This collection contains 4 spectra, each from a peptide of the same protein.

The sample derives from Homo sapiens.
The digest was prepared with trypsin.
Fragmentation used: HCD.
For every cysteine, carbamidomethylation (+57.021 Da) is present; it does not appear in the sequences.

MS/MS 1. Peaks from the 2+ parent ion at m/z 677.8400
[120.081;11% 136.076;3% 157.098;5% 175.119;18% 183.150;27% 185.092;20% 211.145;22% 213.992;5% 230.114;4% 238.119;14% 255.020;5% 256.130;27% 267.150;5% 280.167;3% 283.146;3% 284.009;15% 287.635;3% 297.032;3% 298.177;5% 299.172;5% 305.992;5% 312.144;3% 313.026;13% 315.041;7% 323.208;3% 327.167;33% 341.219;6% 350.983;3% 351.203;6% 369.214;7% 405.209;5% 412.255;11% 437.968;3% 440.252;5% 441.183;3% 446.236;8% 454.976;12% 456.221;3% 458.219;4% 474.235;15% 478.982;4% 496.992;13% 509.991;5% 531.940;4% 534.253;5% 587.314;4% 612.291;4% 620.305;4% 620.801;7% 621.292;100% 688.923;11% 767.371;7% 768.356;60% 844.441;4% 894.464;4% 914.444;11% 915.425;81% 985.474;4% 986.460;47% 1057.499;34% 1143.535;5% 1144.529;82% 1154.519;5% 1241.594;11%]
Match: LPSAAFFSETQ[Deamidated]R - confident
Annotated peaks:
[120.081;11%(imm F) 136.076;3%(?) 157.098;5%(internal-PS-CO) 175.119;18%(y1) 183.150;27%(a2) 185.092;20%(internal-PS) 211.145;22%(b2) 213.992;5%(?) 230.114;4%(internal-SAA) 238.119;14%(internal-PSA-H2O) 255.020;5%(?) 256.130;27%(internal-PSA) 267.150;5%(?) 280.167;3%(b3-H2O) 283.146;3%(?) 284.009;15%(?) 287.635;3%(?) 297.032;3%(?) 298.177;5%(b3) 299.172;5%(?) 305.992;5%(?) 312.144;3%(?) 313.026;13%(?) 315.041;7%(?) 323.208;3%(?) 327.167;33%(internal-PSAA) 341.219;6%(a4) 350.983;3%(?) 351.203;6%(b4-H2O) 369.214;7%(b4) 405.209;5%(y3) 412.255;11%(a5) 437.968;3%(?) 440.252;5%(b5) 441.183;3%(?) 446.236;8%(?) 454.976;12%(?) 456.221;3%(?) 458.219;4%(y7 2+) 474.235;15%(internal-PSAAF) 478.982;4%(?) 496.992;13%(?) 509.991;5%(?) 531.940;4%(?) 534.253;5%(y4) 587.314;4%(b6) 612.291;4%(y11-H2O 2+) 620.305;4%(?) 620.801;7%(?) 621.292;100%(y5) 688.923;11%(?) 767.371;7%(?) 768.356;60%(y6) 844.441;4%(?) 894.464;4%(?) 914.444;11%(?) 915.425;81%(y7) 985.474;4%(?) 986.460;47%(y8) 1057.499;34%(y9) 1143.535;5%(?) 1144.529;82%(y10) 1154.519;5%(?) 1241.594;11%(y11)]

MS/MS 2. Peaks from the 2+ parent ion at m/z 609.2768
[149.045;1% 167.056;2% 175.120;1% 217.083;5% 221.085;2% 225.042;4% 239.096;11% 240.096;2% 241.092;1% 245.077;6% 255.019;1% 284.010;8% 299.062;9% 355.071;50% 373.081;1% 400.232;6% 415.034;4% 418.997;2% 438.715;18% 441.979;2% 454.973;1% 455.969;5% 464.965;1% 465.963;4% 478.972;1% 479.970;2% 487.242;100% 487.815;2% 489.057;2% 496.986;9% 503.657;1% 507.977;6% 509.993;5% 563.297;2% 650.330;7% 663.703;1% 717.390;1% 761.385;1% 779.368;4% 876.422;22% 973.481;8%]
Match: DEPPESYPQR - confident
Annotated peaks:
[149.045;1%(?) 167.056;2%(?) 175.120;1%(y1) 217.083;5%(a2) 221.085;2%(?) 225.042;4%(?) 239.096;11%(?) 240.096;2%(?) 241.092;1%(?) 245.077;6%(b2) 255.019;1%(?) 284.010;8%(?) 299.062;9%(?) 355.071;50%(?) 373.081;1%(?) 400.232;6%(y3) 415.034;4%(?) 418.997;2%(?) 438.715;18%(y7 2+) 441.979;2%(?) 454.973;1%(?) 455.969;5%(?) 464.965;1%(?) 465.963;4%(?) 478.972;1%(?) 479.970;2%(?) 487.242;100%(y8 2+) 487.815;2%(?) 489.057;2%(?) 496.986;9%(?) 503.657;1%(?) 507.977;6%(?) 509.993;5%(?) 563.297;2%(y4) 650.330;7%(y5) 663.703;1%(?) 717.390;1%(?) 761.385;1%(?) 779.368;4%(y6) 876.422;22%(y7) 973.481;8%(y8)]

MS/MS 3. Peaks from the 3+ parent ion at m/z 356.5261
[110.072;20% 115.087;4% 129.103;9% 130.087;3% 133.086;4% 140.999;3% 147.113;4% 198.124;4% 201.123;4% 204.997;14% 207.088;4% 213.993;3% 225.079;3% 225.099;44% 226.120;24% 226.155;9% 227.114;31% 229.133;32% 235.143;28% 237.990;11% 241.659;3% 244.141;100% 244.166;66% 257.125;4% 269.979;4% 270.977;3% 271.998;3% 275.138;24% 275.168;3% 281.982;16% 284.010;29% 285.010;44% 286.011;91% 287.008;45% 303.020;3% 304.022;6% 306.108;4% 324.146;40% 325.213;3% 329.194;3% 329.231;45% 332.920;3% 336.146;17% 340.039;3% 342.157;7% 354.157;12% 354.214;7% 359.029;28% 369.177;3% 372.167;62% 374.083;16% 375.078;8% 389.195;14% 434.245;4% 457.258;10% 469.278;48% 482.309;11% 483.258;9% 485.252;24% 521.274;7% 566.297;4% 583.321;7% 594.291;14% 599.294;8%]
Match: HSFINPQPK - confident
Annotated peaks:
[110.072;20%(imm H) 115.087;4%(?) 129.103;9%(y1-H2O) 130.087;3%(y1-NH3) 133.086;4%(?) 140.999;3%(?) 147.113;4%(y1) 198.124;4%(?) 201.123;4%(?) 204.997;14%(?) 207.088;4%(b2-H2O) 213.993;3%(?) 225.079;3%(?) 225.099;44%(b2) 226.120;24%(?) 226.155;9%(y2-H2O) 227.114;31%(?) 229.133;32%(?) 235.143;28%(y4 2+) 237.990;11%(?) 241.659;3%(?) 244.141;100%(?) 244.166;66%(y2) 257.125;4%(?) 269.979;4%(?) 270.977;3%(?) 271.998;3%(?) 275.138;24%(?) 275.168;3%(?) 281.982;16%(?) 284.010;29%(?) 285.010;44%(?) 286.011;91%(?) 287.008;45%(?) 303.020;3%(?) 304.022;6%(?) 306.108;4%(?) 324.146;40%(?) 325.213;3%(?) 329.194;3%(?) 329.231;45%(?) 332.920;3%(?) 336.146;17%(?) 340.039;3%(?) 342.157;7%(?) 354.157;12%(b3-H2O) 354.214;7%(y3-H2O) 359.029;28%(?) 369.177;3%(?) 372.167;62%(b3) 374.083;16%(?) 375.078;8%(?) 389.195;14%(?) 434.245;4%(?) 457.258;10%(a4) 469.278;48%(y4) 482.309;11%(?) 483.258;9%(?) 485.252;24%(b4) 521.274;7%(?) 566.297;4%(y5-NH3) 583.321;7%(y5) 594.291;14%(?) 599.294;8%(b5)]

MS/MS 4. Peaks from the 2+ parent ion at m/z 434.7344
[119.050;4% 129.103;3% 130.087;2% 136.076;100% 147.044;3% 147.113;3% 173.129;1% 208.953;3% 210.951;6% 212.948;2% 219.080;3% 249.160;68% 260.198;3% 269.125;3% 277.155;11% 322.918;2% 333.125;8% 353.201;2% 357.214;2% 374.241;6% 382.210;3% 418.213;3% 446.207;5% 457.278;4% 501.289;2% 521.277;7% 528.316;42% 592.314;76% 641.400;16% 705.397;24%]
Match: YLAM[Oxidation]NLK - confident
Annotated peaks:
[119.050;4%(?) 129.103;3%(y1-H2O) 130.087;2%(y1-NH3) 136.076;100%(imm Y) 147.044;3%(?) 147.113;3%(y1) 173.129;1%(?) 208.953;3%(?) 210.951;6%(?) 212.948;2%(?) 219.080;3%(internal-AM[Oxidation]) 249.160;68%(a2) 260.198;3%(y2) 269.125;3%(?) 277.155;11%(b2) 322.918;2%(?) 333.125;8%(internal-AM[Oxidation]N) 353.201;2%(y6 2+) 357.214;2%(y3-NH3) 374.241;6%(y3) 382.210;3%(?) 418.213;3%(?) 446.207;5%(internal-LAM[Oxidation]N) 457.278;4%(y4-CH4SO) 501.289;2%(?) 521.277;7%(y4) 528.316;42%(y5-CH4SO) 592.314;76%(y5) 641.400;16%(y6-CH4SO) 705.397;24%(y6)]

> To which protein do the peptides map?
eIF-2-alpha kinase GCN2 (EIF2AK4, Q9P2K8).